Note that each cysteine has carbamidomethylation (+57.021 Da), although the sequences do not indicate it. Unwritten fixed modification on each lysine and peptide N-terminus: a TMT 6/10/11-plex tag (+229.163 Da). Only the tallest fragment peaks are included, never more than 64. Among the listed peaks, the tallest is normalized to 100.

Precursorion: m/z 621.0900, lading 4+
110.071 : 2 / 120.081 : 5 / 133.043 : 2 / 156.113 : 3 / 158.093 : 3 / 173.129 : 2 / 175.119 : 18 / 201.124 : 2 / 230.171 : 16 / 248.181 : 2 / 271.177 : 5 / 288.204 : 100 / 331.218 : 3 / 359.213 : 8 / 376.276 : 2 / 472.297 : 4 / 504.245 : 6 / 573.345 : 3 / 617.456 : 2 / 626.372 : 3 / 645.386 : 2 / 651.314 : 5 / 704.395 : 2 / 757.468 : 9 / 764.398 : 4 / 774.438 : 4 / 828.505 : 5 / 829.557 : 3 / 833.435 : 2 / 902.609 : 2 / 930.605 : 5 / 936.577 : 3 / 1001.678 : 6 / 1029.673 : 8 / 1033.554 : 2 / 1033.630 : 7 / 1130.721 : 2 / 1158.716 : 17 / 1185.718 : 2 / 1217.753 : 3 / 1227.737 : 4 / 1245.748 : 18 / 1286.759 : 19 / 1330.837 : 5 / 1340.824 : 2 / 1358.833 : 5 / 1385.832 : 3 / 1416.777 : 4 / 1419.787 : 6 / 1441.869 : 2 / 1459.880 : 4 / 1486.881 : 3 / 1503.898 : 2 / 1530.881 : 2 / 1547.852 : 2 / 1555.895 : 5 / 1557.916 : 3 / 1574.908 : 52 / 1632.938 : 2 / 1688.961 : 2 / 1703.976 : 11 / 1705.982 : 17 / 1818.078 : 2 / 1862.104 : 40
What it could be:
1. NCFLCATVTTERPVQVK (prob. 0.90)
Mods: only the fixed ones
Chemical formula: C102[13C]8H183N27[15N]2O31S2
Precursor mass error: +1.0 ppm
Intensity explained: 14%
Bonds covered: 9 of 16
Species: Homo sapiens
Order not fixed by the main ion series: N1-C2, T10-V16
Ions assigned: 376.276 (y1), 1185.718 (y8), 1286.759 (y9), 1385.832 (y10), 1486.881 (y11), 1557.916 (y12), 504.245 (b2), 651.314 (b3), 764.398 (b4), 120.081 (imm F), 133.043 (imm C(cam)), 230.171 (tag ion)

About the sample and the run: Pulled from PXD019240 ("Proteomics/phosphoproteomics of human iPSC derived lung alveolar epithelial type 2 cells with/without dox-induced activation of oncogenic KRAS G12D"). Source species: Homo sapiens. Recorded for this sample: strain: iPSC line with NKX2-1 GFP and SFTPC tdTomato reporters; material: iPSC-derived alveolar epithelial type 2 cells; genotype: doxycycline-inducible KRAS G12D in AAVS1; extract: whole proteome; tmt mix: doxycycline vs vehicle. Protein digestion was performed with trypsin. Data acquired on Q Exactive HF-X. Fragments with a clear isotope pattern were recalculated as singly charged ions.